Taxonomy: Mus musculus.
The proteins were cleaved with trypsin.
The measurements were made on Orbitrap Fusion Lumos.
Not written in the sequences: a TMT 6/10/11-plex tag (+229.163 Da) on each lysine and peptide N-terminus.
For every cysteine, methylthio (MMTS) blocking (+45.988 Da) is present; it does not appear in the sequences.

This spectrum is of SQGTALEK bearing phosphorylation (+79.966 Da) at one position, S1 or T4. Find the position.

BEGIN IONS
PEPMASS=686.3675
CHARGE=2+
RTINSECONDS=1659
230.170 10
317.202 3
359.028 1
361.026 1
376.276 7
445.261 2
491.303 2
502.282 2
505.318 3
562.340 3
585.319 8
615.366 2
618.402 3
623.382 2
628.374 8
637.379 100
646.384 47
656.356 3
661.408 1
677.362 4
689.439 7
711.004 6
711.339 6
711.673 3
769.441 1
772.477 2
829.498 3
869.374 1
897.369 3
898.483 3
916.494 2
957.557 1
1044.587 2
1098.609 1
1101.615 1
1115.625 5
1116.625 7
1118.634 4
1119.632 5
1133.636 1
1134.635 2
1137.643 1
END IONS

On the basis of b_1 at 317.202, b_2 at 445.261 and b_3 at 502.282, the site that fits is T4, not S1. The site of modification is T4; the peptide is SQGT[+79.9663]ALEK.

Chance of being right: 0.99
Peak labels:
| m/z | ion |
|---|---|
| 230.170 | whole tag |
| 317.202 | b_1 |
| 376.276 | y_1 |
| 445.261 | b_2 |
| 502.282 | b_3 |
| 505.318 | y_2 |
| 585.319 | b_4-H3PO4 |
| 618.402 | y_3 |
| 637.379 | precursor-H3PO4++ |
| 656.356 | b_5-H3PO4 |
| 677.362 | precursor-H2O++ |
| 689.439 | y_4 |
| 769.441 | b_6-H3PO4 |
| 772.477 | y_5-H3PO4 |
| 829.498 | y_6-H3PO4 |
| 898.483 | b_7-H3PO4 |
| 957.557 | y_7-H3PO4 |